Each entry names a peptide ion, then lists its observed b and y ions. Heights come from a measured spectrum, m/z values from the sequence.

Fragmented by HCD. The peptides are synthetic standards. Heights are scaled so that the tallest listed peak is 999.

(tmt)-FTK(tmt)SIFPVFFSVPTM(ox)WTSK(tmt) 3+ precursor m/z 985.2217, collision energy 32
376.28 170 y1
377.24 34 b1
418.28 23 b3++
449.24 68 y5++
461.79 45 b4++
463.31 307 y2
478.29 11 b2
499.76 34 y6++
518.33 272 b5++
548.29 715 y7++
564.36 420 y3
591.87 965 b6++
597.82 91 y8++
640.39 182 b7++
689.93 999 b8++
750.43 386 y4
763.46 999 b9++
835.54 34 b3
837.00 636 b10++
880.51 897 b11++
897.47 79 y5
922.58 68 b4
930.05 125 b12++
998.52 57 y6
1035.66 148 b5
1095.57 874 y7
1182.73 284 b6
1194.64 45 y8
1195.65 11 b16++
1281.67 57 y9
1378.85 68 b8
1428.74 23 y10
1525.92 23 b9
1672.99 23 b10
1760.02 23 b11
1859.09 34 b12

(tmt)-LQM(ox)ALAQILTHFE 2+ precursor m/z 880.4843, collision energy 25
295.13 80 y2
343.25 150 b1
432.19 819 y3
471.31 60 b2
533.24 500 y4
646.32 230 y5
733.42 669 b11++
759.40 110 y6
802.47 120 b5
806.96 999 b12++
873.51 210 b6
1001.57 270 b7
1114.65 250 b8
1227.73 430 b9
1328.78 539 b10

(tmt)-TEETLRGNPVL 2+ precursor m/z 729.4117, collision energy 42
132.10 180 y1
231.17 569 y2
328.22 410 y3
331.22 420 b1
460.26 380 b2
480.27 340 b6++
508.78 90 b7++
565.80 340 b8++
589.30 719 b3
614.33 330 b9++
655.39 160 y6
663.86 170 b10++
690.35 999 b4
768.47 120 y7
803.43 529 b5
869.52 170 y8
998.56 190 y9
1127.61 210 y10

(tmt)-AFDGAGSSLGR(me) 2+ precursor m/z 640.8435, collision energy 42
189.13 719 y1
246.16 90 y2
301.21 629 b1
359.24 80 y3
446.27 70 y4
448.28 170 b2
533.30 40 y5
563.30 639 b3
590.33 70 y6
620.32 310 b4
661.36 40 y7
691.36 170 b5
718.38 999 y8
748.38 210 b6
833.41 140 y9
835.41 190 b7
922.45 170 b8
980.48 120 y10
1035.53 30 b9
1092.55 30 b10

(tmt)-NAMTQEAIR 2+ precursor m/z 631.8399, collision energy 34
175.12 999 y1
288.20 70 y2
344.21 380 b1
359.24 470 y3
415.25 290 b2
546.29 350 b3
616.34 70 y5
647.34 240 b4
717.39 110 y6
775.40 200 b5
848.43 130 y7
904.44 310 b6
919.47 180 y8
975.48 320 b7
1088.56 120 b8

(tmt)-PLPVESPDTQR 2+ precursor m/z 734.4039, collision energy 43
175.12 659 y1
303.18 140 y2
327.22 130 b1
404.23 999 y3
440.31 709 b2
519.25 30 y4
537.36 40 b3
616.30 100 y5
636.43 120 b4
703.34 190 y6
765.47 140 b5
832.38 30 y7
852.50 50 b6
931.45 20 y8
1028.50 180 y9
1064.58 30 b8
1141.58 20 y10
1293.69 30 b10

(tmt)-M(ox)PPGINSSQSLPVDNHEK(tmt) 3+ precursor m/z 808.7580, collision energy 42
321.69 240 y3++
376.28 929 y1
377.21 999 b1
378.71 90 y4++
436.23 130 y5++
474.26 120 b2
485.76 60 y6++
505.32 879 y2
534.29 220 y7++
590.83 20 y8++
628.33 519 b4
642.38 330 y3
741.42 410 b5
756.42 290 y4
855.46 140 b6
871.45 190 y5
942.49 60 b7
970.52 60 y6
1029.52 50 b8
1067.57 320 y7
1267.68 30 y9